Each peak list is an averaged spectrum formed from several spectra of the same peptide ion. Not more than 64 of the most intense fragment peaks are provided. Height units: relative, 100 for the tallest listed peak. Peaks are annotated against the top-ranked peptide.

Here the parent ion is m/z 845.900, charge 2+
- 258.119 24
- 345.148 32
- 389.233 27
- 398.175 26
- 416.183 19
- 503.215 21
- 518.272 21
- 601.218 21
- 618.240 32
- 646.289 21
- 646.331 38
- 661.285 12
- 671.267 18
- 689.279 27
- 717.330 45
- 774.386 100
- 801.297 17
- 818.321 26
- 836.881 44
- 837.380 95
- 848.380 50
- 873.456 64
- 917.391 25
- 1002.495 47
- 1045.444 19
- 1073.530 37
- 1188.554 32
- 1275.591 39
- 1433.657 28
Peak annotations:
m/z 258.119: b2
m/z 345.148: b3
m/z 389.233: y3
m/z 398.175: b4-H2O
m/z 416.183: b4
m/z 503.215: b5
m/z 518.272: y4
m/z 618.240: b6
m/z 646.331: y5
m/z 661.285: a7
m/z 671.267: b7-H2O
m/z 689.279: b7
m/z 717.330: y13 2+
m/z 774.386: y6
m/z 818.321: b8
m/z 836.881: precursor-H2O 2+
m/z 837.380: precursor-NH3 2+
m/z 873.456: y7
m/z 917.391: b9
m/z 1002.495: y8
m/z 1045.444: b10
m/z 1073.530: y9
m/z 1188.554: y10
m/z 1275.591: y11
m/z 1433.657: y13
Peptide call: WASASDAEVQQELEK, almost certain, 99%
Modified residues: none
Calculated monoisotopic mass: 1689.7846 Da
Backbone bonds with an ion: 11 of 14

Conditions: organism=Zea mays. Fragmented using CID.